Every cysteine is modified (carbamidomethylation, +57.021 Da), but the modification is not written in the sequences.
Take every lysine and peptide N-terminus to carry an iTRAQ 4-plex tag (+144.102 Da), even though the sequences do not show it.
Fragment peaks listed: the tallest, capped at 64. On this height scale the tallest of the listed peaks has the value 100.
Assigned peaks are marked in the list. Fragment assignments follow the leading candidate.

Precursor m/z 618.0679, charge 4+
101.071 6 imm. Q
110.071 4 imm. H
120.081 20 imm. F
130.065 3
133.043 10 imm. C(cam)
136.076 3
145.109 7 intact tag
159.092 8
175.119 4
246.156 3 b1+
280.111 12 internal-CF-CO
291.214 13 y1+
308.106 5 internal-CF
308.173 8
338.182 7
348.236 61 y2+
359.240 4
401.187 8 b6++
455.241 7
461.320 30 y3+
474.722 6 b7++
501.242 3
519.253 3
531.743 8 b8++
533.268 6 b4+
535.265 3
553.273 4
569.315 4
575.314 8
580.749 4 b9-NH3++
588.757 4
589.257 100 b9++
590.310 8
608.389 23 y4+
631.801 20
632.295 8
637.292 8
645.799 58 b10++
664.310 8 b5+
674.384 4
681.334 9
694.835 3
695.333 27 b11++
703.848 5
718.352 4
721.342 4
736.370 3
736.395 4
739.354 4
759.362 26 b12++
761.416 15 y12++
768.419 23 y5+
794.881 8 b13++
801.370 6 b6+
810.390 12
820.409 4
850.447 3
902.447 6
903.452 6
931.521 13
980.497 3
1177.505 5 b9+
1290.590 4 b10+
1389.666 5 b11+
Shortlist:
- TESAMHFNDLVQAICFLGK - 0.99
Formula: C104[13C]6H173N27[15N]2O31S2
Share of listed intensity explained: 71%
Protein: Inactive serine protease 54 (Prss54, Q7M756)
Taxon: Mus musculus
Neutral mass: 2468.242 Da
Residues whose order the peaks leave open: E2-A4

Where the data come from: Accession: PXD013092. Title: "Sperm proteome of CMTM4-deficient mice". The sample was taken from Mus musculus. Conditions of this sample: material: sperm; itraq mix: Cmtm4 knockout and wild type. The proteins were cleaved with trypsin. Run on Q Exactive.